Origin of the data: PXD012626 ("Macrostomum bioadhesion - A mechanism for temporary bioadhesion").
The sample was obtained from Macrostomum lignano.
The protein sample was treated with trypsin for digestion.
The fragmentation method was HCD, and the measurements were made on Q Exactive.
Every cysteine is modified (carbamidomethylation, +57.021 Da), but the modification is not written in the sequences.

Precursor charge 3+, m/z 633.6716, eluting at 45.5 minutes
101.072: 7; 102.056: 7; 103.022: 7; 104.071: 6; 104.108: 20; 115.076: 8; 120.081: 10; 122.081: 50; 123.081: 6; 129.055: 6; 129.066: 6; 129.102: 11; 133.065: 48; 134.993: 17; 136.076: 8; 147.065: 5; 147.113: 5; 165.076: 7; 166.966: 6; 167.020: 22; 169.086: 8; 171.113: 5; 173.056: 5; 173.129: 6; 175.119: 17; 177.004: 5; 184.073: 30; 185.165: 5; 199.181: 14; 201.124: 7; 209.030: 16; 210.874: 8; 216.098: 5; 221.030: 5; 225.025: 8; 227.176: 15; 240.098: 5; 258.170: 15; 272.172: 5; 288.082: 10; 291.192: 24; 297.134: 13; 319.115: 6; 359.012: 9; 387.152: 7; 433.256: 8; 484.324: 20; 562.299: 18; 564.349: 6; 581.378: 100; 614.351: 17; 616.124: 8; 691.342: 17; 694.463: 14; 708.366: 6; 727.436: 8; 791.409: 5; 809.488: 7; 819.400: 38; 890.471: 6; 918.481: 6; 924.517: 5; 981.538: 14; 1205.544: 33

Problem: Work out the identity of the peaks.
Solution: 175.119 y_1 +R | 484.324 y_4 +PVL | 581.378 y_5 +P | 291.192 y_5^2 | 694.463 y_6 +I | 809.488 y_7 +D | 924.517 y_8 +D | 981.538 y_9 +G | 433.256 b_3 +RYL | 562.299 b_4 +E | 691.342 b_5 +E | 819.400 b_6 +Q | 1205.544 b_10 | 564.349 y_5-NH3 | 791.409 a_6 | 288.082 int GDD | 387.152 int EEQ | 101.072 immonium Q | 102.056 immonium E | 136.076 immonium Y

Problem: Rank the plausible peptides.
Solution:
1) RYLEEQVGDDIPPVLR | 99%

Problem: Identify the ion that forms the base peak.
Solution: m/z 581.378 is due to y_5, that is, the last 5 residues (PPVLR), charge 1+.

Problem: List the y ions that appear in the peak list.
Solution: y1, y4, y5, y6, y7, y8 and y9.